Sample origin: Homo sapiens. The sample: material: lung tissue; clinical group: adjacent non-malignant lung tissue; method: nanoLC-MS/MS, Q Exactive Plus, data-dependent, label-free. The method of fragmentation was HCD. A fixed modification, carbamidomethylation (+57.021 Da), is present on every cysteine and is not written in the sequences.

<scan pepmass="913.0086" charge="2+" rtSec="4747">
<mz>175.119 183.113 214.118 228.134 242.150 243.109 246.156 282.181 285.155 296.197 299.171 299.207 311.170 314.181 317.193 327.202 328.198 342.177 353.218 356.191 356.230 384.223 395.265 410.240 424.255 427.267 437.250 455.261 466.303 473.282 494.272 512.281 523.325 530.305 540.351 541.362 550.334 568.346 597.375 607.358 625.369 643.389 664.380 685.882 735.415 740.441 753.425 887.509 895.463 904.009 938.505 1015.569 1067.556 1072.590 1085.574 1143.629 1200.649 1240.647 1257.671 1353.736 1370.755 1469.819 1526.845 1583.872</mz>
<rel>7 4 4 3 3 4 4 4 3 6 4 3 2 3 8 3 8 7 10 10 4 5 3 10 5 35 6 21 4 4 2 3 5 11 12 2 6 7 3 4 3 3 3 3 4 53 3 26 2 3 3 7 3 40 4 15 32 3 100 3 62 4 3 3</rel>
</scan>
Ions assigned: 175.12 is y1 +R, 246.16 is y2 +A, 317.19 is y3 +A, 473.28 is y5 +GV, 530.31 is y6 +G, 643.39 is y7 +L, 740.44 is y8 +P, 887.51 is y9 +F, 1015.57 is y10 +Q, 1072.59 is y11 +G, 1143.63 is y12 +A, 1200.65 is y13 +G, 1257.67 is y14 +G, 1370.76 is y15 +L, 685.88 is y15²⁺, 1469.82 is y16 +V, 735.42 is y16²⁺, 1526.85 is y17 +G, 1583.87 is y18 +G, 242.15 is b3 +AGL, 299.17 is b4 +G, 356.19 is b5 +G, 455.26 is b6 +V, 568.35 is b7 +L, 625.37 is b8 +G, 753.43 is b10 +GA, 938.51 is b12 +GQ, 1085.57 is b13 +F, 1240.65 is y14-NH3, 1353.74 is y15-NH3, 437.25 is b6-H2O, 550.33 is b7-H2O, 607.36 is b8-H2O, 664.38 is b9-H2O, 1067.56 is b13-H2O, 328.20 is a5, 427.27 is a6, 540.35 is a7, 597.38 is a8, 904.01 is precursor-H2O²⁺, 214.12 is int(GGV), 228.13 is int(GLG), 243.11 is int(GGAG), 285.16 is int(GLGG), 327.20 is int(LGGV), 424.26 is int(PLGGV)
Proposed sequence: AGLGGVLGGAGQFPLGGVAAR
ID confidence: 0.99
Other candidates: none
Chemical formula: C81H133N25O23
Theoretical neutral mass: 1824.0006 Da
Explained intensity: 87%
Protein: Elastin (ELN, P15502)
Residues: 742-762
Order taken from the database: A1-L3, G17-V18